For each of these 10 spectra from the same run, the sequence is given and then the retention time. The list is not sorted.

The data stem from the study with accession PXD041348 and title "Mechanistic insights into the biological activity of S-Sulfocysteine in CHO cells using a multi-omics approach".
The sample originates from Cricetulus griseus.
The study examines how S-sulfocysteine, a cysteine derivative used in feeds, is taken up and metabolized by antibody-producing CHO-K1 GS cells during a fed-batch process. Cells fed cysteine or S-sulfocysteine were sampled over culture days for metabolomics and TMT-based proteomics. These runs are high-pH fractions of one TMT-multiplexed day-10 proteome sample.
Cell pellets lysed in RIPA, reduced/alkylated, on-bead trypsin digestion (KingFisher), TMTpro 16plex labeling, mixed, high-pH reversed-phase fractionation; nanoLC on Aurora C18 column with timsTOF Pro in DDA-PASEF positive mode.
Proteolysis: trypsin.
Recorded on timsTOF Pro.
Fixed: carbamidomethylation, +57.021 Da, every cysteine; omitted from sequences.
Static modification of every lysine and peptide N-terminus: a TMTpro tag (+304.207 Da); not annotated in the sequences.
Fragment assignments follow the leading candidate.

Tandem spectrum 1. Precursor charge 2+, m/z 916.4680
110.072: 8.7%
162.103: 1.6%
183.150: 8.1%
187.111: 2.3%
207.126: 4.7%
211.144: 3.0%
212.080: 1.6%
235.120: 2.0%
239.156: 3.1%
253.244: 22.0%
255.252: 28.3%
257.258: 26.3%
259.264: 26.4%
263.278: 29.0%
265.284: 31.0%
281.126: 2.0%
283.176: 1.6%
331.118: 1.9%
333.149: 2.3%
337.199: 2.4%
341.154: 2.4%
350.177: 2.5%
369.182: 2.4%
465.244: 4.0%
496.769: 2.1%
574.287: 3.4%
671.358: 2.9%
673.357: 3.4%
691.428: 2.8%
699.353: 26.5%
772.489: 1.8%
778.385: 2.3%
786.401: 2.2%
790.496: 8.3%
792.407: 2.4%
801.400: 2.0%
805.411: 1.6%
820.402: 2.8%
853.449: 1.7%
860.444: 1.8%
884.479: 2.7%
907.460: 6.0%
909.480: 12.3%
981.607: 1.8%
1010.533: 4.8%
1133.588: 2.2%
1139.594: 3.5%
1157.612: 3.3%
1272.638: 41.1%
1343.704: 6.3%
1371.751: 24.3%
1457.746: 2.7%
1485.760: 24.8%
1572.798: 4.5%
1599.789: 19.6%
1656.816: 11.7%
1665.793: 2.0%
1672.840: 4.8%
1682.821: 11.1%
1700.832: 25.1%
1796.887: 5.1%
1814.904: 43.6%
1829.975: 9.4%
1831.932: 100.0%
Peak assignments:
mz,ion
1133.588,y10
465.244,b1 +C
699.353,b3 +PH
909.480,b5 +PL
1010.533,b6 +T
1157.612,b7 +F
1272.638,b8 +D
1485.760,b10 +VN
1599.789,b11 +N
1700.832,b12 +T
778.385,b4-H2O
496.769,b6-H2O 2+
1139.594,b7-H2O
1682.821,b12-H2O
671.358,a3
1457.746,a10
1672.840,a12
907.460,parent-H2O 2+
1831.932,parent
574.287,int. PLTFD
673.357,int. PLTFDV
110.072,immonium H
Call: CPHPLTFDVNNTL [very high]
RT: 116.5 min

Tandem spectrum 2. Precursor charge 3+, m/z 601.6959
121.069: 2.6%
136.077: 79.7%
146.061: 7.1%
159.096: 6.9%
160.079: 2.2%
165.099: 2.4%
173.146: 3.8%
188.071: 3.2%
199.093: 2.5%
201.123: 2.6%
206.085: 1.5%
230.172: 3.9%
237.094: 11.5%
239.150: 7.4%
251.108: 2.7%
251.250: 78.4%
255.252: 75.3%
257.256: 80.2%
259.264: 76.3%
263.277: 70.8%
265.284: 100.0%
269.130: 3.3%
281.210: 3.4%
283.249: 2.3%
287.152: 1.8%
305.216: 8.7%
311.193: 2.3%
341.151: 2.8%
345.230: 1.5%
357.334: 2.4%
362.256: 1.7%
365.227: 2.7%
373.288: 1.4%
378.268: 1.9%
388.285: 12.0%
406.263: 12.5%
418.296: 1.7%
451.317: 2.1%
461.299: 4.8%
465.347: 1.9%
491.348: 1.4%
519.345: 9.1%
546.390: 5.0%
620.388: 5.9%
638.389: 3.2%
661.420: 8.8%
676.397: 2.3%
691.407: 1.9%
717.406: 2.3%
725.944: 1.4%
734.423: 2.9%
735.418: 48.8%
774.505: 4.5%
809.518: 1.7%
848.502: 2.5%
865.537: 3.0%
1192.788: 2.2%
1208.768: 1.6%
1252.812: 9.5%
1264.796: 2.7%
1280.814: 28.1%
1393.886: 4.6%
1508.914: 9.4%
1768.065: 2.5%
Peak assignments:
mz,ion
406.263,b1 +T
519.345,b2 +L
620.388,b3 +T
735.418,b4 +D
848.502,b5 +L
1280.814,b6 +K
1393.886,b7 +L
1508.914,b8 +D
717.406,b4-H2O
378.268,a1
491.348,a2
1252.812,a6
661.420,int. DLK
774.505,int. DLKL
136.077,immonium Y
305.216,tag ion
Call: TLTDLKLDYL [very high]
RT: 149.4 min

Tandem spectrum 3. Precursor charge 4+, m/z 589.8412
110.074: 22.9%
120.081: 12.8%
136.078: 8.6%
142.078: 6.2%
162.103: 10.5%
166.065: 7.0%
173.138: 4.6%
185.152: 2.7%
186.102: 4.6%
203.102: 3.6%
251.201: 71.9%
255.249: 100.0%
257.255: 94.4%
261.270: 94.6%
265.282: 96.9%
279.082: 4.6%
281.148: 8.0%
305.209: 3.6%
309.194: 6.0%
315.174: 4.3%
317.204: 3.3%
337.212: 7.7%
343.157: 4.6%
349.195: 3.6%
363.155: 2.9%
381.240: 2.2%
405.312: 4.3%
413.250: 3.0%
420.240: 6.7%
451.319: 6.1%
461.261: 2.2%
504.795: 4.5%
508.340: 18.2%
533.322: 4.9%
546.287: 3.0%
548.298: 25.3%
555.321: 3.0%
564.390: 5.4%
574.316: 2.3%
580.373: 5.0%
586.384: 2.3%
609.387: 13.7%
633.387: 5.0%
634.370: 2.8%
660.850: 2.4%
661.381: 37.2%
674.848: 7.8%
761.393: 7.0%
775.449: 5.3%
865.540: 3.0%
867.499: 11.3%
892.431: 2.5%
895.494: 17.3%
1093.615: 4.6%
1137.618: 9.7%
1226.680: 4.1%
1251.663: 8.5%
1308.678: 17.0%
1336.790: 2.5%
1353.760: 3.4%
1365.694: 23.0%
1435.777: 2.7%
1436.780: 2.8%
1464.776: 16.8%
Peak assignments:
mz,ion
451.319,y1 +K
508.340,y2 +G
609.387,y3 +T
548.298,b2 +QD
661.381,b3 +L
895.494,b5 +PH
504.795,b6 2+ +I
1137.618,b7 +E
1251.663,b8 +N
1308.678,b9 +G
1365.694,b10 +G
1464.776,b11 +V
674.848,b10-NH3 2+
633.387,a3
867.499,a5
1436.780,a11
Call: QDLPHIENGGVAVLTGK [very high]
RT: 114.7 min

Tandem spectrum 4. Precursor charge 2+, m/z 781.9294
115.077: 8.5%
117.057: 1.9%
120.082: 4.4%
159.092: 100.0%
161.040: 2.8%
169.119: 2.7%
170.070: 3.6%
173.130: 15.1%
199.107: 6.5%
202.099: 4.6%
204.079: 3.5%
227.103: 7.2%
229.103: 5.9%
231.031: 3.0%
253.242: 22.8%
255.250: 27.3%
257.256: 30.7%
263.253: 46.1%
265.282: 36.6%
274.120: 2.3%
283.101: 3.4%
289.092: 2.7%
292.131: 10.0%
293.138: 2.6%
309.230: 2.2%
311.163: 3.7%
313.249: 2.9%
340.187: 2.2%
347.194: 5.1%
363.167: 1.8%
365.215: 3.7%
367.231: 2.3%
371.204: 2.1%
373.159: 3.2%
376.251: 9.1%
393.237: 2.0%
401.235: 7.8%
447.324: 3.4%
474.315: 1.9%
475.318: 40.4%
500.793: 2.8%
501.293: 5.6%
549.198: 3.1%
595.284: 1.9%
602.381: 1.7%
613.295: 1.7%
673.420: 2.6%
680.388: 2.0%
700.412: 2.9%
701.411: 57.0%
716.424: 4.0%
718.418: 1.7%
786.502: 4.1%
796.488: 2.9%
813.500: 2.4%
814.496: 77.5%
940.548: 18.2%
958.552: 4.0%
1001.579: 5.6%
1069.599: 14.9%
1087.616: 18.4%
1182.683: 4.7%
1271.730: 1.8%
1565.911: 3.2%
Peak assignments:
mz,ion
292.131,y2 +CL
363.167,y3 +A
376.251,b1 +A
475.318,b2 +V
701.411,b4 +PE
814.496,b5 +I
1087.616,b7 +WS
1271.730,b9 +LA
274.120,y2-H2O
796.488,b5-H2O
1069.599,b7-H2O
1182.683,b8-H2O
447.324,a2
673.420,a4
786.502,a5
199.107,int. PE-CO
227.103,int. PE
340.187,int. PEI
613.295,int. PEIWS
159.092,immonium W
Call: AVPEIWSLACL [very high]
RT: 172.8 min

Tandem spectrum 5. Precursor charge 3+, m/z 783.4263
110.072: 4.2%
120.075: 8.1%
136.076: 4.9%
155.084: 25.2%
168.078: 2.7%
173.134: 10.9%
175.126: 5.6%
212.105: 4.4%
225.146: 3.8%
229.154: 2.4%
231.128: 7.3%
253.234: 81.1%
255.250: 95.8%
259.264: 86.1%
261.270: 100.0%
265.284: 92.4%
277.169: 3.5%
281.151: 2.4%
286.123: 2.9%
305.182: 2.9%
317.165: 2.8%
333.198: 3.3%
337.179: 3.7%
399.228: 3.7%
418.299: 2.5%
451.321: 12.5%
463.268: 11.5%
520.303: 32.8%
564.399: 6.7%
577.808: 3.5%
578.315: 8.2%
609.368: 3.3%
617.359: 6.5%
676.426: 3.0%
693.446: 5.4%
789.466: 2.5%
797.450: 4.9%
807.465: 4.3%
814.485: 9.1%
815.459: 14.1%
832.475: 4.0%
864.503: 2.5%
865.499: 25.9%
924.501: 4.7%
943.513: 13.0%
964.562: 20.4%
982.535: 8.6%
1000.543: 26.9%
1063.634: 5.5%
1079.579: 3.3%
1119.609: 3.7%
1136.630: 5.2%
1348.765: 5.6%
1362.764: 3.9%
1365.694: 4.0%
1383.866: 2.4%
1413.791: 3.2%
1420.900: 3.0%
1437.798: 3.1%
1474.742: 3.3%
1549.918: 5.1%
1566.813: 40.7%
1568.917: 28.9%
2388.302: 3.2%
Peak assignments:
mz,ion
451.321,y1 +K
564.399,y2 +L
693.446,y3 +E
865.499,y5 +GD
964.562,y6 +V
1063.634,y7 +V
1348.765,y10 +PGM
520.303,b3 +TGG
617.359,b4 +P
815.459,b6 +PT
943.513,b7 +Q
1000.543,b8 +G
676.426,y3-NH3
797.450,b6-H2O
982.535,b8-H2O
1079.579,b9-H2O
212.105,int. GGP
286.123,int. PGM
Call: TGGPPTQGPGMVVGDELK [very high]
RT: 109.1 min

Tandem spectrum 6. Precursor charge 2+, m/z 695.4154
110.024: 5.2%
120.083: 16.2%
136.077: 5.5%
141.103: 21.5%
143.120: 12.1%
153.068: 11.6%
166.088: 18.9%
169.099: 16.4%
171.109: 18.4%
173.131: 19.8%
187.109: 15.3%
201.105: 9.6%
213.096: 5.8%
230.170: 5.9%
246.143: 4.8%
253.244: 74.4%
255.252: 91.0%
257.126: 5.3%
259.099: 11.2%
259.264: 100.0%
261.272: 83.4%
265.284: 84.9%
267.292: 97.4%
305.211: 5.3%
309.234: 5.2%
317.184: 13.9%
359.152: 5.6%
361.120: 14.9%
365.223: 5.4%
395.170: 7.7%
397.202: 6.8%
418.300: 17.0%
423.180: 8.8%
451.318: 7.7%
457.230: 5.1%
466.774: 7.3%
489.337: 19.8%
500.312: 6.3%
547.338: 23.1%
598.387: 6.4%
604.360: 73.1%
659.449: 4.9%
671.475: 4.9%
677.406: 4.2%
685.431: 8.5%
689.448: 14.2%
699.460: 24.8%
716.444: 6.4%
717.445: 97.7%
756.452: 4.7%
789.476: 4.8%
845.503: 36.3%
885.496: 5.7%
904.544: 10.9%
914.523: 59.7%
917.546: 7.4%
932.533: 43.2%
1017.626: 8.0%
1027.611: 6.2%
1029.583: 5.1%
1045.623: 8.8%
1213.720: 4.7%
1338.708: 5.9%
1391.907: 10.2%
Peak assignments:
mz,ion
246.143,y2 +NL
418.300,b1 +I
547.338,b2 +E
604.360,b3 +G
717.445,b4 +L
845.503,b5 +Q
932.533,b6 +S
1045.623,b7 +L
914.523,b6-H2O
1027.611,b7-H2O
689.448,a4
904.544,a6
1017.626,a7
305.211,tag ion
Call: IEGLQSLVNL [very high]
RT: 168.0 min

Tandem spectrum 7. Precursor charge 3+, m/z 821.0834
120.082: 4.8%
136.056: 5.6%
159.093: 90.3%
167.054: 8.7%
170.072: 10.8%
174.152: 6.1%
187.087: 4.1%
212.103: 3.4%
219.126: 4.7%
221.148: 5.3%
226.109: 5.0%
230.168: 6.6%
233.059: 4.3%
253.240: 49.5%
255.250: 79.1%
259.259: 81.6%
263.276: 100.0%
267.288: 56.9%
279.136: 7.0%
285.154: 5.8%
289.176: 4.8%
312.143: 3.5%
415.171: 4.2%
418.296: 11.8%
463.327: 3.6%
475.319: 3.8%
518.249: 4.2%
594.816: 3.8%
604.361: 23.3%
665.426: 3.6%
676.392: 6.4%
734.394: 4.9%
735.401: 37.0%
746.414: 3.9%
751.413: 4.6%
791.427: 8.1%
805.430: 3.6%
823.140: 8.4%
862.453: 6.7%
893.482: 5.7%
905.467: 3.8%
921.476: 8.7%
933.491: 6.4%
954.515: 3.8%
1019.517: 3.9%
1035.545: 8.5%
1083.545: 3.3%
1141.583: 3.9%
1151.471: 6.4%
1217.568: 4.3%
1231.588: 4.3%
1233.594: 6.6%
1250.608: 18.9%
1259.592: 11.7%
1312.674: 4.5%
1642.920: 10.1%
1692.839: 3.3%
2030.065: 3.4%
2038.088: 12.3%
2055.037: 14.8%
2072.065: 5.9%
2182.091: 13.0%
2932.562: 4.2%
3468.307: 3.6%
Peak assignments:
mz,ion
279.136,y2 +PY
954.515,y5 +DKQ
1312.674,y9
418.296,b1 +L
475.319,b2 +G
604.361,b3 +E
735.401,b4 +M
921.476,b5 +W
1035.545,b6 +N
1250.608,b8 +NT
2055.037,b13
1233.594,b8-NH3
1019.517,b13-NH3 2+
1083.545,b14-NH3 2+
893.482,a5
415.171,int. WNN
676.392,int. DKQ
734.394,int. ADDK
159.093,immonium W
Call: LGEMWNNTAADDKQPY [very high]
RT: 122.2 min

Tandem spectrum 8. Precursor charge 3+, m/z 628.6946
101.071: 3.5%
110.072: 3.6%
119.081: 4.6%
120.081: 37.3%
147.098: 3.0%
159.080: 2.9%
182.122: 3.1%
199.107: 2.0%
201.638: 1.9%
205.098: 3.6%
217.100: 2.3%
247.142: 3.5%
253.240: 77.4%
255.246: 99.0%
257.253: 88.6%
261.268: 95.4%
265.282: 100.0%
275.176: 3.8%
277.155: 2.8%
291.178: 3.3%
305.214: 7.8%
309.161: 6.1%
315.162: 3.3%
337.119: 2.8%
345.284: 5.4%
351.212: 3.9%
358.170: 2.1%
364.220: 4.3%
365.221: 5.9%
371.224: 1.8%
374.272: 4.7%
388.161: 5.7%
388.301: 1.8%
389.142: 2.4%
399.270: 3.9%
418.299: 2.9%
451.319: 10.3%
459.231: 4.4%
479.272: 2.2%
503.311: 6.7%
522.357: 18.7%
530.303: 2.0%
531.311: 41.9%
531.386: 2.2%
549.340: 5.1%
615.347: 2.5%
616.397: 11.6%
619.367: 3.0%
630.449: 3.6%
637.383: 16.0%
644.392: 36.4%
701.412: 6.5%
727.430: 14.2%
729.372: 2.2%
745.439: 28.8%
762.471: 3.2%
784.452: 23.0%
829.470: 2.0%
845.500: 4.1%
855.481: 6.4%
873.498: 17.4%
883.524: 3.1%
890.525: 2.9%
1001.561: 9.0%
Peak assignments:
mz,ion
451.319,y1 +K
522.357,y2 +A
637.383,y3 +D
784.452,y4 +F
883.524,y5 +V
531.311,b2 +PE
644.392,b3 +L
745.439,b4 +T
873.498,b5 +Q
1001.561,b6 +Q
619.367,y3-H2O
727.430,b4-H2O
855.481,b5-H2O
374.272,a1
503.311,a2
616.397,a3
845.500,a5
358.170,int. TQQ
101.071,immonium Q
120.081,immonium F
305.214,tag ion
Call: PELTQQVFDAK [very high]
RT: 115.4 min

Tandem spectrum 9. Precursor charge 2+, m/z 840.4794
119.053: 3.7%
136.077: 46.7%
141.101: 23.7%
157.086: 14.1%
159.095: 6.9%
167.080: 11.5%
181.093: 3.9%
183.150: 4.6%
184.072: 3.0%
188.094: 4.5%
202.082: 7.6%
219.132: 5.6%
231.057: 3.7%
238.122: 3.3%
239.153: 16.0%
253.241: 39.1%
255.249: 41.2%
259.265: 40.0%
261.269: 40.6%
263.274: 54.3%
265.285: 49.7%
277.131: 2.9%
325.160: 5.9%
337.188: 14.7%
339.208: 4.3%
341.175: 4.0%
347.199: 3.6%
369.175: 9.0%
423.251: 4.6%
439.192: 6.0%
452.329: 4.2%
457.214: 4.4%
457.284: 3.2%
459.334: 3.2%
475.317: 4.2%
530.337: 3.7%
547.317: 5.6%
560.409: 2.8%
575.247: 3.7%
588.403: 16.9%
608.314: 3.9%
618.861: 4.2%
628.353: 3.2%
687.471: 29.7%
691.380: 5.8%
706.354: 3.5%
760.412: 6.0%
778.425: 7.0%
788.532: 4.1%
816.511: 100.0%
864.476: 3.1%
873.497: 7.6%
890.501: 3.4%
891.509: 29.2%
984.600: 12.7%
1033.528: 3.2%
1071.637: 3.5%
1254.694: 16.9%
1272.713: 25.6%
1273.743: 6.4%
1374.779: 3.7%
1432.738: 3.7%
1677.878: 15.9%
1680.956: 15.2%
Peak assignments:
mz,ion
475.317,b2 +GL
588.403,b3 +L
687.471,b4 +V
816.511,b5 +E
984.600,b7 +PA
1071.637,b8 +S
1272.713,b10 +NS
1254.694,b10-H2O
560.409,a3
136.077,immonium Y
Call: GLLVEPASNSYLL [very high]
RT: 160.6 min

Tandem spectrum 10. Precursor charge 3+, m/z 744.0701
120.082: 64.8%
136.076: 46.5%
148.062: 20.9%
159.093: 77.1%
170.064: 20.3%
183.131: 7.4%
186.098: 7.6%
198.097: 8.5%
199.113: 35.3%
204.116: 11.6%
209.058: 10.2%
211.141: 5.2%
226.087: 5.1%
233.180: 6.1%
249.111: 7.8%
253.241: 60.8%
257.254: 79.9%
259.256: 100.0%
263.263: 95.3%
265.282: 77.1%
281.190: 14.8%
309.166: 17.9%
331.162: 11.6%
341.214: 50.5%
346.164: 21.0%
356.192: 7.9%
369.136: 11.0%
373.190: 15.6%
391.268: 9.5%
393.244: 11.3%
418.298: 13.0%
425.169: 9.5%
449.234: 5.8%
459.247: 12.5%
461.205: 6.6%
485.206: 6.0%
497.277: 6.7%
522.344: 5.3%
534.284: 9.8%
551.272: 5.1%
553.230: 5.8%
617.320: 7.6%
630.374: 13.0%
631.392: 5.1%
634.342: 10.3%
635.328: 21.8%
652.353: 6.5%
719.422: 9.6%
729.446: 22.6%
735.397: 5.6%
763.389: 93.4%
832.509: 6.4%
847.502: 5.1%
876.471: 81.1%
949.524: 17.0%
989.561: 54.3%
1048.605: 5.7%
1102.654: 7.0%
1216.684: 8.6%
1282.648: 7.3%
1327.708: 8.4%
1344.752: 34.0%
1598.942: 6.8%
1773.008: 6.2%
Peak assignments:
mz,ion
148.062,y1 +E
249.111,y2 +T
346.164,y3 +P
459.247,y4 +L
534.284,b2 +DN
635.328,b3 +T
763.389,b4 +Q
876.471,b5 +L
989.561,b6 +L
1102.654,b7 +I
1216.684,b8 +N
1344.752,b9 +Q
617.320,b3-H2O
1327.708,b9-NH3
735.397,a4
356.192,int. INQ
159.093,immonium W
Call: DNTQLLINQLWQLPTE [very high]
RT: 172.6 min